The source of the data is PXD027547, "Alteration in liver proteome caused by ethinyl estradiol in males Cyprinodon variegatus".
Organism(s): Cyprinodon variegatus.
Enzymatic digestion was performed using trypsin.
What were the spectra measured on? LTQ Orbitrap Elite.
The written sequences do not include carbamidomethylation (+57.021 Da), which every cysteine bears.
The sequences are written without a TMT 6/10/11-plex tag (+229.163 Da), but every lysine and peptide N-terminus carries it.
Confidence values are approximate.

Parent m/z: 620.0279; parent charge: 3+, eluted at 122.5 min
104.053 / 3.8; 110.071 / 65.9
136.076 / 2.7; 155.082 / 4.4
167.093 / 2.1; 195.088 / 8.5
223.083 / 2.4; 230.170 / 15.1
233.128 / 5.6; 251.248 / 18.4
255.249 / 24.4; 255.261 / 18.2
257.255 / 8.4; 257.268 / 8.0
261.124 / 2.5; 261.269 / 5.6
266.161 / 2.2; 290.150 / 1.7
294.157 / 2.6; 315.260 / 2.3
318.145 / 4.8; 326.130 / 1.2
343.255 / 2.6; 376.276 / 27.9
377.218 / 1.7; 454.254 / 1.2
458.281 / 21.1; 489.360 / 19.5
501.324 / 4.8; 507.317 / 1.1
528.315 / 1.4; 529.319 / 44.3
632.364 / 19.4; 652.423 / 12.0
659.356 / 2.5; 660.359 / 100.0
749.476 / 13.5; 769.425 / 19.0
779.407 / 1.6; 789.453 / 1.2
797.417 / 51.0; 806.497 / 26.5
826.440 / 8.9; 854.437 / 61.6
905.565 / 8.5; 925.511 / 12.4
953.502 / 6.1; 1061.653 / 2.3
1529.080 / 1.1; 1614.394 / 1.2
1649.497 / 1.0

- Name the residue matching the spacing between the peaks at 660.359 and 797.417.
  Measured gap 137.058 versus residue mass 137.059: a match to histidine (H).

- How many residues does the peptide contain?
  13 amino acid residues.

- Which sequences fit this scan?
  LDAMHGVVGPYIK [near certain]

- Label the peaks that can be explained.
  660.359: b(4)+, 110.071: imm H, 854.437: b(6)+, 797.417: b(5)+, 529.319: b(3)+, 376.276: y(1)+, 806.497: y(5)+, 458.281: b(2)+, 489.360: y(2)+, 632.364: a(4)+, 769.425: a(5)+, 230.170: tag ion, 749.476: y(4)+, 925.511: a(7)+, 652.423: y(3)+, 826.440: a(6)+, 195.088: internal HG, 905.565: y(6)+, 953.502: b(7)+, 233.128: internal PY-CO, 318.145: internal GPY, 501.324: a(3)+, 155.082: internal GP, 104.053: imm M, 136.076: imm Y, 343.255: b(1)+, 294.157: internal HGV, 261.124: internal PY, 315.260: a(1)+, 1061.653: y(8)+, 167.093: internal HG-CO, 779.407: b(5)-H2O+, 326.130: internal MHG